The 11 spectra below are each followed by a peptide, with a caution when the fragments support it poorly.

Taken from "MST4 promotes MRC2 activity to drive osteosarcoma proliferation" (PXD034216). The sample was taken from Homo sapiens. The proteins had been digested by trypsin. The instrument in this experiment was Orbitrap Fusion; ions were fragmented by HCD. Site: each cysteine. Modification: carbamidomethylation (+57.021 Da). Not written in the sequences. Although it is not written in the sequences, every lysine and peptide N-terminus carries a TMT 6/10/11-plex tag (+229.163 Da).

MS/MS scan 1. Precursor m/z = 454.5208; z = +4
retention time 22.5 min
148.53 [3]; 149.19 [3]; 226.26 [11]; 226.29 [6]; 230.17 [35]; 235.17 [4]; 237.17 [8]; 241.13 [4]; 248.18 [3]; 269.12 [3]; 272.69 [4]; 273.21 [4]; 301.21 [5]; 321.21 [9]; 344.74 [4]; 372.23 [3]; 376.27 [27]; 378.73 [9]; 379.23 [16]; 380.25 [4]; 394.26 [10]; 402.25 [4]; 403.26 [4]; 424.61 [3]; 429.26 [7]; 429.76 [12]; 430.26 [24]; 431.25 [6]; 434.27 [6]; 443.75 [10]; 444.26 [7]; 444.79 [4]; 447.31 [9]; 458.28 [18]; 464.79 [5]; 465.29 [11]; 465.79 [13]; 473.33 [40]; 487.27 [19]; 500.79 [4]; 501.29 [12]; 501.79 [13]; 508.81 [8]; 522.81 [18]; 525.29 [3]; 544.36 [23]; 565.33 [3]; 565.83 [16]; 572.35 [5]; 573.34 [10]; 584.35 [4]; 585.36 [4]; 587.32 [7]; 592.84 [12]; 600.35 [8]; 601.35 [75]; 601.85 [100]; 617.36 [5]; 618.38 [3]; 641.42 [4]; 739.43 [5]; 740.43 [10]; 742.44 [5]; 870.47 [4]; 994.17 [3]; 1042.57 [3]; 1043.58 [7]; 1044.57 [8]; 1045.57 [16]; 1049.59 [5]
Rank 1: EKAQEEPPAK picked at isotope +1
Confidence in the match: 99%
Other candidates: n/a
Elemental formula: C72[13C]12H139N16[15N]3O24; Cleavages seen: 7 of 9; Source protein: Apoptotic chromatin condensation inducer in the nucleus (ACIN1, Q9UKV3); Taxon: Homo sapiens
Fragment assignments:
whole tag: 230.17
y3++: 272.69
y4++: 321.21
y1+: 376.27
b3++: 394.26
y2+: 447.31
b4++: 458.28
b5++: 522.81
y3+: 544.36
b6++: 587.32
y4+: 641.42

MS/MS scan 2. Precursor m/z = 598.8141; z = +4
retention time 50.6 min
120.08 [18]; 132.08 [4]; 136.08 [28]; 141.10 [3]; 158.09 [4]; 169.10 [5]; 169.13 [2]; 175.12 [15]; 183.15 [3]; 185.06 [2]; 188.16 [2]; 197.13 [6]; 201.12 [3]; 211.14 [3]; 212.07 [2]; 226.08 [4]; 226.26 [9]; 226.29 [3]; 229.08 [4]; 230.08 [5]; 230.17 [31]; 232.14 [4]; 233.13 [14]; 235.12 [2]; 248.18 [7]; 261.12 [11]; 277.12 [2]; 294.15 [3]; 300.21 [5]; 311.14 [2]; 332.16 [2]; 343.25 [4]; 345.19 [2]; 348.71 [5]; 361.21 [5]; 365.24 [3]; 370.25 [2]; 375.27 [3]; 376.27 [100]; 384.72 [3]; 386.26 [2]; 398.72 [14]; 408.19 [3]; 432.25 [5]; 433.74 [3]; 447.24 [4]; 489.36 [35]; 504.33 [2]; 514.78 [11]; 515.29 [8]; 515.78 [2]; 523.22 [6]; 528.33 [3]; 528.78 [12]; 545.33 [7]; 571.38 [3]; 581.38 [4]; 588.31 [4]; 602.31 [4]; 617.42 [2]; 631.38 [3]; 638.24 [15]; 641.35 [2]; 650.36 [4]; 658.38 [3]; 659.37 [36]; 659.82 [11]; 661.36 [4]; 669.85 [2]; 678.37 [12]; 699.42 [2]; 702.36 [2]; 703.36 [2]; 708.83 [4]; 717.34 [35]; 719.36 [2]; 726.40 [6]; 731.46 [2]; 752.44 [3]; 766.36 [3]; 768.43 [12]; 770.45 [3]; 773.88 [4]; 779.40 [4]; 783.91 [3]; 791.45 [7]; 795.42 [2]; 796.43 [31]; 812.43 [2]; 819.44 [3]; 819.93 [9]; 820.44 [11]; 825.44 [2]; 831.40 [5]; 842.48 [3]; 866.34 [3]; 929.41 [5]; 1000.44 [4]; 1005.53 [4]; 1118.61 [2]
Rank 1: MALNHPYFN[+0.9840]DLDNQIK
Confidence in the match: 98%
Other candidates: n/a
Elemental formula: C102[13C]8H168N24[15N]2O31S; Mass error: -1.1 ppm; Cleavages seen: 15 of 15; Source protein: Cyclin-dependent kinase 1 (CDK1, P06493); Taxon: Homo sapiens
Fragment assignments:
Imm-F: 120.08
Imm-Y: 136.08
int(DN): 230.08
whole tag: 230.17
int(PY-CO): 233.13
int(HP): 235.12
int(PY): 261.12
int(YF): 311.14
b1+: 361.21
y1+: 376.27
b5++: 398.72
int(PYF): 408.19
b2+: 432.25
b6++: 447.24
y2+: 489.36
int(PYFN[+0.9840]): 523.22
b7++: 528.78
b3+: 545.33
b8++: 602.31
y3+: 617.42
a4+: 631.38
int(PYFN[+0.9840]D): 638.24
b4+: 659.37
b9++: 659.82
b10++: 717.34
y4+: 731.46
b11++: 773.88
b5-NH3+: 779.40
b5+: 796.43

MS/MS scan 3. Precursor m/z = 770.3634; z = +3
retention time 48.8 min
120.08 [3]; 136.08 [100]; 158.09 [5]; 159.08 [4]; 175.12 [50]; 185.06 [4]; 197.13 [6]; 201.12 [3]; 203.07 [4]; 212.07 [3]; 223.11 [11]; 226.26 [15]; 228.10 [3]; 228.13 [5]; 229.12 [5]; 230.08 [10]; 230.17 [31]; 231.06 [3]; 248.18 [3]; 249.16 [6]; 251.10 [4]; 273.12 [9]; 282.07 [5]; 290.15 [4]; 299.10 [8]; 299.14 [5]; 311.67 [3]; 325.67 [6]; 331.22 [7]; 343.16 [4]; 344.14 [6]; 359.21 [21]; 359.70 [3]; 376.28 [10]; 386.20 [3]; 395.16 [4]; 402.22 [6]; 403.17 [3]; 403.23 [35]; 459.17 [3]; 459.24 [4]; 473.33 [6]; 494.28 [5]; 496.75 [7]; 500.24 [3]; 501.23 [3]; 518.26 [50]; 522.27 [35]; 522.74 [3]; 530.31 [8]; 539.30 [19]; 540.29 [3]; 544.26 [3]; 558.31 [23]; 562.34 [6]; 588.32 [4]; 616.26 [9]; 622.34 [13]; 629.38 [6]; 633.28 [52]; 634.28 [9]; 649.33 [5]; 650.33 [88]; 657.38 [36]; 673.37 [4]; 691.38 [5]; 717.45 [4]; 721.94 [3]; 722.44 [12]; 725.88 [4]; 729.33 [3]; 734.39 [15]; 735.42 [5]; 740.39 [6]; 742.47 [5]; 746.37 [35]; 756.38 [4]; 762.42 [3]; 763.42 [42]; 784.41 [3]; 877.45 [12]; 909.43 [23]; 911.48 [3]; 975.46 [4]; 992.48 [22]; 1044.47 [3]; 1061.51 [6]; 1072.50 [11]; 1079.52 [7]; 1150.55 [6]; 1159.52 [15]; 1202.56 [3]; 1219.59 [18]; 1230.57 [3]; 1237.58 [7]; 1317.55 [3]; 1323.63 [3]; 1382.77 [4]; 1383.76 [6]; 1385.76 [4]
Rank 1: EYQLNDSASYYLN[+0.9840]DLDR
Confidence in the match: 99%
Other candidates: n/a
Elemental formula: C98[13C]4H150N23[15N]O37; Mass error: -0.6 ppm; Cleavages seen: 16 of 16; Source protein: Guanine nucleotide-binding protein G(i) subunit alpha-3 (GNAI3, P08754); Taxon: Homo sapiens
Fragment assignments:
Imm-Y: 136.08
y1-NH3+: 158.09
int(SA): 159.08
y1+: 175.12
int(DS-H2O): 185.06
int(LN[+0.9840]-CO): 201.12
int(DS): 203.07
int(SY-CO): 223.11
int(LN): 228.13
int(LN[+0.9840]): 229.12
int(ND): 230.08
whole tag: 230.17
int(N[+0.9840]D): 231.06
int(SY): 251.10
y2-NH3+: 273.12
y2+: 290.15
a1+: 331.22
int(LND): 343.16
int(LN[+0.9840]D): 344.14
b1+: 359.21
y3-NH3+: 386.20
y3+: 403.23
int(N[+0.9840]DLD): 459.17
a2+: 494.28
y4-H2O+: 500.24
y4-NH3+: 501.23
y4+: 518.26
b2+: 522.27
y5-NH3+: 616.26
a3+: 622.34
y5+: 633.28
b3+: 650.33
y6-NH3+: 729.33
a4+: 735.42
y6+: 746.37
b4+: 763.42
b5+: 877.45
y7+: 909.43
b6-NH3+: 975.46
b6+: 992.48
b7-H2O+: 1061.51
y8+: 1072.50
b7+: 1079.52
b8+: 1150.55
y9+: 1159.52
b9-H2O+: 1219.59
y10+: 1230.57
b9+: 1237.58

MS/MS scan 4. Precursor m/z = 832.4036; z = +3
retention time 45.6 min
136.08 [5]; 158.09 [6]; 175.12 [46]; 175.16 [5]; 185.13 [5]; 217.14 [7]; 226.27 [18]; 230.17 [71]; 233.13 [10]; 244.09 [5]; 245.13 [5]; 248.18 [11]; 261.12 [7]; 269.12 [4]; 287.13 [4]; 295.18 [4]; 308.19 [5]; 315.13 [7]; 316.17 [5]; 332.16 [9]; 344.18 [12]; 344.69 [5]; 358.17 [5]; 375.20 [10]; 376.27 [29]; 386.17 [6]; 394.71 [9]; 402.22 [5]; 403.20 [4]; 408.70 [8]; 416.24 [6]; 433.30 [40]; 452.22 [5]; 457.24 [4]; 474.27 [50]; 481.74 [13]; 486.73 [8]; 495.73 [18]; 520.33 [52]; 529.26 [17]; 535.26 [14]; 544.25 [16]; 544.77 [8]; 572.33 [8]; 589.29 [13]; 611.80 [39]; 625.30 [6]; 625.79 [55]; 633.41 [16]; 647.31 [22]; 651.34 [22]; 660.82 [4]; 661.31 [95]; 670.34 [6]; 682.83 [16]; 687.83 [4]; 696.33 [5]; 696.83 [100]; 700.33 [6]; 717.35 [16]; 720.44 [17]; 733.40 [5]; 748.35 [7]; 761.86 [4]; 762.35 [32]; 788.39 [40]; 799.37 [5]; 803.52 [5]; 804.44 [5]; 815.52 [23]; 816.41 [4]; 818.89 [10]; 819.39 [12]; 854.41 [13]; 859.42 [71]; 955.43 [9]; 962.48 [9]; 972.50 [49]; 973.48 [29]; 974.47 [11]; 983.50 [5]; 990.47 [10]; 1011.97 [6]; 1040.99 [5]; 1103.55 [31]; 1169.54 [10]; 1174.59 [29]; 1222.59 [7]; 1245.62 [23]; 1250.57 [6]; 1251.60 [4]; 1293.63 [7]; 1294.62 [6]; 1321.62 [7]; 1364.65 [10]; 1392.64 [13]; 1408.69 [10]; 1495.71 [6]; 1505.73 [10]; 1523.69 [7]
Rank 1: ADRDESSPYAAMLAAQDVAQ[+0.9840]R
Confidence in the match: 99%
Other candidates: n/a
Elemental formula: C101[13C]4H168N29[15N]O38S; Mass error: -2.9 ppm; Cleavages seen: 18 of 20; Source protein: Small ribosomal subunit protein uS11 (RPS14, P62263); Taxon: Homo sapiens
Fragment assignments:
Imm-Y: 136.08
y1-NH3+: 158.09
y1+: 175.12
int(LA): 185.13
int(ML-CO): 217.14
whole tag: 230.17
int(PY-CO): 233.13
int(QD): 244.09
int(ML): 245.13
int(PY): 261.12
y2-NH3+: 287.13
int(AQD): 315.13
int(AML): 316.17
int(PYA): 332.16
b4++: 344.18
y3-NH3+: 358.17
y3+: 375.20
int(AAQD): 386.17
int(PYAA): 403.20
b5++: 408.70
b2+: 416.24
b6++: 452.22
y4-NH3+: 457.24
y4+: 474.27
b7-H2O++: 486.73
b7++: 495.73
b8-H2O++: 535.26
b3+: 572.33
y5+: 589.29
b9++: 625.79
b10++: 661.31
b4-NH3+: 670.34
b11-H2O++: 687.83
y13-NH3++: 696.33
b11++: 696.83
y6-NH3+: 700.33
y6+: 717.35
b12++: 762.35
y7+: 788.39
b5-NH3+: 799.37
b5+: 816.41
b13++: 818.89
b13++ M+1: 819.39
b14++: 854.41
y8+: 859.42
a7+: 962.48
y9+: 972.50
b7+: 990.47
y10+: 1103.55
y11+: 1174.59
a9+: 1222.59
y12+: 1245.62
b9+: 1250.57
b10+: 1321.62
a11+: 1364.65
b11+: 1392.64
y13+: 1408.69
y14+: 1505.73
b12+: 1523.69

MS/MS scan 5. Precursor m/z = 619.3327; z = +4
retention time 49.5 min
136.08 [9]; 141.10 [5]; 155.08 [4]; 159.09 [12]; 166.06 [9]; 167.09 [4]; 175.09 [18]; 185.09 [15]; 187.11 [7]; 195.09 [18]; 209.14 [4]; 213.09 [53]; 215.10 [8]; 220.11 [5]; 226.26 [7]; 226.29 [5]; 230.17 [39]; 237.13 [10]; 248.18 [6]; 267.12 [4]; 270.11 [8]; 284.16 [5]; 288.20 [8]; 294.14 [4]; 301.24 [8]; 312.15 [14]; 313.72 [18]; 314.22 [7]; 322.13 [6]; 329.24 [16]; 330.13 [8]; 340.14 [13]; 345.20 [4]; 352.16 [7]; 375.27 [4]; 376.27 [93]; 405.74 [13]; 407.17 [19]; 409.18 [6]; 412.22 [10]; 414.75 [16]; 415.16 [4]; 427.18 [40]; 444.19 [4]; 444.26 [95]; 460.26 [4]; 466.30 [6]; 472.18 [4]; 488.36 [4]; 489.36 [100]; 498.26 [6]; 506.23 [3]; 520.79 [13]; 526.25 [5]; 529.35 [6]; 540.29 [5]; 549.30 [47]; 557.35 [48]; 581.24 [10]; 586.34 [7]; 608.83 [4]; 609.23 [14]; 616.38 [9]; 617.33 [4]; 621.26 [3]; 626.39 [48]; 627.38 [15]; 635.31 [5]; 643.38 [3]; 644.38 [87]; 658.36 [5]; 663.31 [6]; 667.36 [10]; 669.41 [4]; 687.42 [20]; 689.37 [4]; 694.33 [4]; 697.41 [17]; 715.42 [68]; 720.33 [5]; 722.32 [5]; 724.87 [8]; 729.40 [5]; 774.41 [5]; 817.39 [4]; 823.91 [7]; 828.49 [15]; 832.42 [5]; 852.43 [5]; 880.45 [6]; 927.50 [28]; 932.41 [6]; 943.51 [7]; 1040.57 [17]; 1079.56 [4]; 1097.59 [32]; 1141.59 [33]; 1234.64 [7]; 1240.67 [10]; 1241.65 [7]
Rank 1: VDISAPDVDVHGPDW[+15.9949]HLK
Confidence in the match: 75%
Other candidates: n/a
Fragment assignments:
int(GP): 155.08
Imm-W: 159.09
int(HG-CO): 167.09
int(PD-CO): 185.09
int(DV-CO): 187.11
int(HG): 195.09
int(VH-CO): 209.14
int(PD): 213.09
int(DV): 215.10
whole tag: 230.17
int(VH): 237.13
int(GPD): 270.11
a1+: 301.24
int(PDV): 312.15
b1+: 329.24
int(DVD): 330.13
int(W[+15.9949]H): 340.14
int(DVH): 352.16
y1+: 376.27
int(HGPD): 407.17
y8+++: 412.22
y4++: 414.75
int(PDW[+15.9949]): 415.16
int(PDVD): 427.18
b2+: 444.26
int(GPDW[+15.9949]): 472.18
y2+: 489.36
y6++: 520.79
int(PDVDV): 526.25
a3+: 529.35
y7-H2O++: 540.29
y7++: 549.30
b3+: 557.35
y8-H2O++: 608.83
a4+: 616.38
b4+: 644.38
int(PDVDVH): 663.31
y9++: 667.36
a5+: 687.42
b5-H2O+: 697.41
b5+: 715.42
y10++: 724.87
y11++: 774.41
b14++: 823.91
y4+: 828.49
y13++: 880.45
b7+: 927.50
y5+: 943.51
y6+: 1040.57
y7+: 1097.59
b9+: 1141.59
y8+: 1234.64
b10+: 1240.67

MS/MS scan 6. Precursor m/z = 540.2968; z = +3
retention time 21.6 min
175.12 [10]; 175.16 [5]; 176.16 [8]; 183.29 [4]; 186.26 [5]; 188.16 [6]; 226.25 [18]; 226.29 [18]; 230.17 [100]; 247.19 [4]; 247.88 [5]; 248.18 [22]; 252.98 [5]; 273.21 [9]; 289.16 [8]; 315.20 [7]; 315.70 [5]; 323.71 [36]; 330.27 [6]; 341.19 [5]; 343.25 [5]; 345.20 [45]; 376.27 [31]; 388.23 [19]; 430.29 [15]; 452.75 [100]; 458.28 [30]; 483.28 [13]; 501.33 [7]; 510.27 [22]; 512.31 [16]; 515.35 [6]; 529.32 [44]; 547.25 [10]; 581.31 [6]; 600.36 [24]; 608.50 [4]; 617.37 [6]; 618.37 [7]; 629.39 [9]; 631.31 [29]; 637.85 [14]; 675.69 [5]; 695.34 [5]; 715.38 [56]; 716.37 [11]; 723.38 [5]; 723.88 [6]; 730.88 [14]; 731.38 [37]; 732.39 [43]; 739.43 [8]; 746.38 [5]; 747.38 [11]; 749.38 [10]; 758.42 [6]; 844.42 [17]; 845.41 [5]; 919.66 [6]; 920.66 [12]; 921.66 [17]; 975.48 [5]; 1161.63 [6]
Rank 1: DIAAN[+0.9840]EENRK
Confidence in the match: 99%
Other candidates: n/a
Elemental formula: C62[13C]8H117N17[15N]2O24; Mass error: -2.6 ppm; Cleavages seen: 8 of 9; Source protein: Adapter SH3BGRL (SH3BGRL, O75368); Taxon: Homo sapiens
Fragment assignments:
whole tag: 230.17
y3-NH3++: 315.20
y3++: 323.71
b1+: 345.20
y1+: 376.27
y4++: 388.23
a2+: 430.29
y5++: 452.75
b2+: 458.28
y6++: 510.27
y2-NH3+: 515.35
b3+: 529.32
y8++: 581.31
b4+: 600.36
y3-NH3+: 629.39
y9++: 637.85
b5+: 715.38
b6+: 844.42

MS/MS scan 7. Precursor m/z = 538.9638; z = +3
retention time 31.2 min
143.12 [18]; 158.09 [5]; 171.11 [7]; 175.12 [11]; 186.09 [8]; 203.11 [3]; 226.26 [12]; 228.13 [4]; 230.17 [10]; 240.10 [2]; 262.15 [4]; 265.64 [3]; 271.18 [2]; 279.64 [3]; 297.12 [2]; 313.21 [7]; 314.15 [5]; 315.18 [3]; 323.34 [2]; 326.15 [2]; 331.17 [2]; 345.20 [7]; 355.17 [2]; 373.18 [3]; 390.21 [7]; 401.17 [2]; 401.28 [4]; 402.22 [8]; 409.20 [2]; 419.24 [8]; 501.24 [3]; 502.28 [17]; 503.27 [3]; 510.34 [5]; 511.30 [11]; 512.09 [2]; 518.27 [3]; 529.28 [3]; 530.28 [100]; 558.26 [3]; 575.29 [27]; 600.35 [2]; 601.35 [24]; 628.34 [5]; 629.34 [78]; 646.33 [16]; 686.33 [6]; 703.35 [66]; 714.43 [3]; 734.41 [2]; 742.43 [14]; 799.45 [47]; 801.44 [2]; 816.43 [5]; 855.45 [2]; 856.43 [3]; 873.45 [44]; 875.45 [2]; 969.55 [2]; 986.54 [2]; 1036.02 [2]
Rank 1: N[+0.9840]GQVIGIGAGQQSR
Confidence in the match: 99%
Other candidates: n/a
Elemental formula: C64[13C]4H116N21[15N]O23; Mass error: +0.5 ppm; Cleavages seen: 13 of 13; Source protein: Bifunctional purine biosynthesis protein ATIC (ATIC, P31939); Taxon: Homo sapiens
Fragment assignments:
int(IG-CO): 143.12
y1-NH3+: 158.09
int(IG): 171.11
y1+: 175.12
int(GQ): 186.09
int(QV): 228.13
whole tag: 230.17
y2+: 262.15
y5-NH3++: 279.64
int(GQQ): 314.15
b1+: 345.20
y3-NH3+: 373.18
y3+: 390.21
b2+: 402.22
y4-NH3+: 501.24
a3+: 502.28
y4+: 518.27
b3+: 530.28
y5-NH3+: 558.26
y5+: 575.29
a4+: 601.35
b4+: 629.34
y6+: 646.33
y7-NH3+: 686.33
y7+: 703.35
a5+: 714.43
b5+: 742.43
b6+: 799.45
y8+: 816.43
y9-H2O+: 855.45
y9-NH3+: 856.43
y9+: 873.45
b8+: 969.55
y10+: 986.54

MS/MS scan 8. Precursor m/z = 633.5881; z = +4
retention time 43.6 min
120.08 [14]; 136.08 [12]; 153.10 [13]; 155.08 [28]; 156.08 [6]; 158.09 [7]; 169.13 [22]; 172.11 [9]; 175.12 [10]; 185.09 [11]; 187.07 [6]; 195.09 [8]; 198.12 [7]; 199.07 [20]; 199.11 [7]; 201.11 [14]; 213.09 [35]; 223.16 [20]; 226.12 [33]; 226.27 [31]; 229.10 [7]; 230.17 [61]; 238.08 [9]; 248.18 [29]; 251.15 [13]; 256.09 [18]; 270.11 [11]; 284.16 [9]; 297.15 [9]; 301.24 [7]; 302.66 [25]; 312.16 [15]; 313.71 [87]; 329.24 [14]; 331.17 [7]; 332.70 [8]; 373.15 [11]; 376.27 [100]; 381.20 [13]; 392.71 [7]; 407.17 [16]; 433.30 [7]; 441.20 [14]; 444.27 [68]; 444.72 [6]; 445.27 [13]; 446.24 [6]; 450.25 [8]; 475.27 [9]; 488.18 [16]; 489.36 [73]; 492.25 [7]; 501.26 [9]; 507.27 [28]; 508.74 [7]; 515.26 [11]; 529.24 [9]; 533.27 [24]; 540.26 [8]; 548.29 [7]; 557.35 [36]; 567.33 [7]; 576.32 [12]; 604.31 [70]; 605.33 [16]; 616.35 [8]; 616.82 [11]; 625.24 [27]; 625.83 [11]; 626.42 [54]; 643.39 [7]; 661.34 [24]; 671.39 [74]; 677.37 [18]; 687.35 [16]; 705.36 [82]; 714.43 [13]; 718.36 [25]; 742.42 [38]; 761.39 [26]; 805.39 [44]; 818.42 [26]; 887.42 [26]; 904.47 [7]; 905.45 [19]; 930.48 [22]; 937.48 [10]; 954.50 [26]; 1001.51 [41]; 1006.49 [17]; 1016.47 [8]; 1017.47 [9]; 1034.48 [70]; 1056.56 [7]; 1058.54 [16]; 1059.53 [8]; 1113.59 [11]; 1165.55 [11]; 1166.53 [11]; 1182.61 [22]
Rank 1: VDINAPDVEVHGPDW[+31.9898]HLK
Confidence in the match: 85%
Other candidates: n/a
Elemental formula: C108[13C]8H177N27[15N]2O34; Mass error: +0.4 ppm; Cleavages seen: 13 of 17; Source protein: Neuroblast differentiation-associated protein AHNAK (AHNAK, Q09666); Taxon: Homo sapiens
Fragment assignments:
whole tag: 230.17
int(GPD): 270.11
a1+: 301.24
int(PDV): 312.16
y3++: 313.71
b1+: 329.24
y1+: 376.27
int(HGPD): 407.17
int(PDVE): 441.20
b2+: 444.27
int(GPDW[+31.9898]): 488.18
y2+: 489.36
int(PDVEV): 540.26
y7-H2O++: 548.29
b3+: 557.35
y8-H2O++: 616.82
y8++: 625.83
y3+: 626.42
b4+: 671.39
a5+: 714.43
b5+: 742.42
b7-NH3+: 937.48
b7+: 954.50
y6+: 1056.56
y7+: 1113.59
b9+: 1182.61

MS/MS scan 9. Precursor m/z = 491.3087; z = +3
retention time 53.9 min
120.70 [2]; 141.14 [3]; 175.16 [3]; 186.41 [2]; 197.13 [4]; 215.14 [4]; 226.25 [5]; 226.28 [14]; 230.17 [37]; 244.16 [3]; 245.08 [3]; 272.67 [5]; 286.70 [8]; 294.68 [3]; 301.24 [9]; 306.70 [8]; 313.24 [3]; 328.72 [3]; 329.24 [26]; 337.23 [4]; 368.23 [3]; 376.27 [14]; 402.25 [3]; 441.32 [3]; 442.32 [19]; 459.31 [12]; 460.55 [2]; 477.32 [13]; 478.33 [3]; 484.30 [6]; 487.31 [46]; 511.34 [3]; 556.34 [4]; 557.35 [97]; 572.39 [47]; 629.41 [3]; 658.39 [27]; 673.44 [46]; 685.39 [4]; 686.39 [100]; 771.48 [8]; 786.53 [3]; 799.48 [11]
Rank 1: VLDELTLT[-18.0106]K
Confidence in the match: 80%
Other candidates: n/a
Fragment assignments:
int(LT[-18.0106]): 197.13
int(LT): 215.14
whole tag: 230.17
int(DE): 245.08
y3++: 286.70
a1+: 301.24
y4-NH3++: 328.72
b1+: 329.24
y4++: 337.23
y1+: 376.27
b2+: 442.32
y2+: 459.31
b3+: 557.35
y3+: 572.39
a4+: 658.39
y4+: 673.44
b4+: 686.39
a5+: 771.48
y5+: 786.53
b5+: 799.48

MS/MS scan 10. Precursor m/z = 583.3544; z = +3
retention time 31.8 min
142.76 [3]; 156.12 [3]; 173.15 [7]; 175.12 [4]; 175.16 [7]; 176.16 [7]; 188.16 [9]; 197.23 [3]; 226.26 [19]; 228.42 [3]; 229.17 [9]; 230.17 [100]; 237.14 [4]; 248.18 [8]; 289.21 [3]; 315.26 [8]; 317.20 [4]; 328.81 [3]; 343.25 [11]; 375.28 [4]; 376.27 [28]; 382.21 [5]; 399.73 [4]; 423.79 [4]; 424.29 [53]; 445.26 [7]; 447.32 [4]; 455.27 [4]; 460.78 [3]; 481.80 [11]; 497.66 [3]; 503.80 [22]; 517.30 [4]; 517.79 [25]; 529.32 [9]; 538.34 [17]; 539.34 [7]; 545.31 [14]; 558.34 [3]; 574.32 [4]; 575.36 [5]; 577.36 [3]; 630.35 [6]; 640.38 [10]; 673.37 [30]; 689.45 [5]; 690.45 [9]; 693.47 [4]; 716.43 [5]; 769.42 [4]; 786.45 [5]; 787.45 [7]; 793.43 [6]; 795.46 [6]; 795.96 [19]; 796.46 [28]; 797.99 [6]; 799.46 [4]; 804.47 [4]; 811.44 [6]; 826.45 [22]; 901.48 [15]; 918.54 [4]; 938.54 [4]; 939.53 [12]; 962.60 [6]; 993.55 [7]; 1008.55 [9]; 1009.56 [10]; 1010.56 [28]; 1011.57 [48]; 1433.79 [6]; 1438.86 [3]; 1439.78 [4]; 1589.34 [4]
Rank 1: SQLDIN[+0.9840]NKK
Confidence in the match: 99%
Other candidates: n/a
Elemental formula: C68[13C]12H137N16[15N]3O23; Mass error: -2.0 ppm; Cleavages seen: 7 of 8; Source protein: Dynamin-1-like protein (DNM1L, O00429); Taxon: Homo sapiens
Fragment assignments:
whole tag: 230.17
a1+: 289.21
b1+: 317.20
y1+: 376.27
y3++: 424.29
b2+: 445.26
y4++: 481.80
y5++: 538.34
b3+: 558.34
b4+: 673.37
y8++: 716.43
b5-NH3+: 769.42
b5+: 786.45
b6+: 901.48
y4+: 962.60

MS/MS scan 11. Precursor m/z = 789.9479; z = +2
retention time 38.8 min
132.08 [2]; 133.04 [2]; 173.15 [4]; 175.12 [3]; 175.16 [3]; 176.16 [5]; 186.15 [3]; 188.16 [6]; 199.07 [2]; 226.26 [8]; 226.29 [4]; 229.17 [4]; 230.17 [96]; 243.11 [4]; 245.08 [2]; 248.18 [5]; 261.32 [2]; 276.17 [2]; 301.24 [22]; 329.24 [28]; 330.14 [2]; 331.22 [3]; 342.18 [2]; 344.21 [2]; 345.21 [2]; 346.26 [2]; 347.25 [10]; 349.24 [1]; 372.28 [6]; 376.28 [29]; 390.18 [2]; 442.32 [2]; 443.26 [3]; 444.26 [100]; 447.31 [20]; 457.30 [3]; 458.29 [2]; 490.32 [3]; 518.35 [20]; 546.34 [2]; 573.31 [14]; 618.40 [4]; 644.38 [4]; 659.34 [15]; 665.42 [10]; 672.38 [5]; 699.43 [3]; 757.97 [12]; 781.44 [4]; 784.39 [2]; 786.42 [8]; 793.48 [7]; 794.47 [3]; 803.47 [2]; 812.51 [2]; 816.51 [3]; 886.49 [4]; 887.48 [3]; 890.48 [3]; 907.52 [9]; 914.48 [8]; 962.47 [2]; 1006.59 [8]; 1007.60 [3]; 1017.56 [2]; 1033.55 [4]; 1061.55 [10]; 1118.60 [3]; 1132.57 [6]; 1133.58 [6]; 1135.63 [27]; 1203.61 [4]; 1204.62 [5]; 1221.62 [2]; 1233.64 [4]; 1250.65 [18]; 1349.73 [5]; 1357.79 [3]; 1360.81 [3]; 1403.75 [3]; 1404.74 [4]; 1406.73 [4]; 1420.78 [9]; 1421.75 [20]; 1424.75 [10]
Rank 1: VN[+0.9840]EVNQFAAK
Confidence in the match: 99%
Other candidates: n/a
Elemental formula: C65[13C]8H117N15[15N]2O21; Mass error: -0.4 ppm; Cleavages seen: 9 of 9; Source protein: Spectrin alpha chain, non-erythrocytic 1 (SPTAN1, Q13813); Taxon: Homo sapiens
Fragment assignments:
whole tag: 230.17
int(NQ): 243.11
int(N[+0.9840]E): 245.08
a1+: 301.24
b1+: 329.24
int(VNQ): 342.18
y1+: 376.28
int(NQF): 390.18
b2+: 444.26
y2+: 447.31
y3+: 518.35
b3+: 573.31
a4+: 644.38
y4+: 665.42
b4+: 672.38
b5+: 786.42
y5+: 793.48
a6+: 886.49
y6-NH3+: 890.48
y6+: 907.52
b6+: 914.48
y7+: 1006.59
a7+: 1033.55
b7+: 1061.55
y8-NH3+: 1118.60
y8+: 1135.63
b9+: 1203.61
b9+ M+1: 1204.62
y9-NH3+: 1233.64
y9+: 1250.65